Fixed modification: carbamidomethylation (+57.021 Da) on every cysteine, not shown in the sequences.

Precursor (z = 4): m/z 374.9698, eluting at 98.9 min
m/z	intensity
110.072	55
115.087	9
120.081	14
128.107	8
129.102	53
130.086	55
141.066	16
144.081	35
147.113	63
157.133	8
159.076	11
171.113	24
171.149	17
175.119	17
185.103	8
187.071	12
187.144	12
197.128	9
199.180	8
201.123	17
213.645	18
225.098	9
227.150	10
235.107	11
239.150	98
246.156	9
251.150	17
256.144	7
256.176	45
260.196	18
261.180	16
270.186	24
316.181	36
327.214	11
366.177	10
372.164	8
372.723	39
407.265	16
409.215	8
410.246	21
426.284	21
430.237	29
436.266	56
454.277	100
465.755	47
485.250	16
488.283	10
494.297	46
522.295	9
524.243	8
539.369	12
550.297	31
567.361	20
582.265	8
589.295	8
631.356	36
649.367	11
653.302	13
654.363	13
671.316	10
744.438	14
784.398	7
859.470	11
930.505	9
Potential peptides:
- VRPTLADLHSFLK: 99%
Molecular formula: C69H113N19O18 | Monoisotopic mass: 1495.8511 Da | Precursor error: -0.7 ppm | Share of listed intensity explained: 70% | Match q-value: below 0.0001 | Residues whose order the peaks leave open: V1-R2, P3-T4
Matched peaks:
110.072	55	H immonium
115.087	9	?
120.081	14	b2-17^2
128.107	8	?
129.102	53	y1-18
130.086	55	y1-17
141.066	16	?
144.081	35	?
147.113	63	y1
157.133	8	?
159.076	11	internal AD-28
171.113	24	?
171.149	17	?
175.119	17	?
185.103	8	?
187.071	12	internal AD
187.144	12	?
197.128	9	?
199.180	8	?
201.123	17	?
213.645	18	?
225.098	9	internal HS
227.150	10	?
235.107	11	internal SF
239.150	98	b2-17
246.156	9	?
251.150	17	internal LH
256.144	7	?
256.176	45	b2
260.196	18	y2
261.180	16	?
270.186	24	?
316.181	36	y5^2
327.214	11	?
366.177	10	internal DLH
372.164	8	internal HSF
372.723	39	y6^2
407.265	16	y3
409.215	8	?
410.246	21	?
426.284	21	a4
430.237	29	y7^2
436.266	56	b4-18
454.277	100	b4
465.755	47	y8^2
485.250	16	internal LHSF
488.283	10	?
494.297	46	y4
522.295	9	y9^2
524.243	8	?
539.369	12	a5
550.297	31	?
567.361	20	b5
582.265	8	?
589.295	8	?
631.356	36	y5
649.367	11	?
653.302	13	?
654.363	13	?
671.316	10	?
744.438	14	y6
784.398	7	?
859.470	11	y7
930.505	9	y8

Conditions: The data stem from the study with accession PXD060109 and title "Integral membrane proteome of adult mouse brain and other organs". The sample originates from Mus musculus. The sample: genotype: wild type; material: kidney; extract: integral membrane fraction (carbonate-extracted); time: adult. Proteolysis was carried out with trypsin.